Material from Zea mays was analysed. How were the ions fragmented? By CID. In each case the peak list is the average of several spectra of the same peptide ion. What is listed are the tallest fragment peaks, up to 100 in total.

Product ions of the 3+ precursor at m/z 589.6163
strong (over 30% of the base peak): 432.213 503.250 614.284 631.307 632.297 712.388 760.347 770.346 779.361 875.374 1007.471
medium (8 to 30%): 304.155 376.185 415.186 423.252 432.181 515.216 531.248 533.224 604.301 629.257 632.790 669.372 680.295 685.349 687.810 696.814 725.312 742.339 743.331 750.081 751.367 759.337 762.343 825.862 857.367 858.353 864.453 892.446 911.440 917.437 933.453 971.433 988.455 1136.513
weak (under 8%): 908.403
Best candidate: VPYGNTFLDEQAQER
P(correct): 99%
Alternative assignments: n/a
PTMs: none
Elemental formula: C77H115N21O27
Calculated monoisotopic mass: 1765.8271 Da
Matched intensity: 70%
Order not fixed by the main ion series: V1-N5, E14-R15
Ions assigned:
304.155,y2+
376.185,FLD internal
415.186,y3-NH3+
432.181,PYGN internal
432.213,y3+
503.250,y4+
531.248,b5+
533.224,PYGNT internal
604.301,a6+
614.284,b6-H2O+
631.307,y5+
632.297,b6+
680.295,PYGNTF internal
742.339,y6-H2O+
751.367,a7+
760.347,y6+
779.361,b7+
825.862,y14-NH3++
857.367,y7-H2O+
858.353,y7-NH3+
864.453,a8+
875.374,y7+
892.446,b8+
971.433,y8-NH3+
988.455,y8+
1007.471,b9+
1136.513,b10+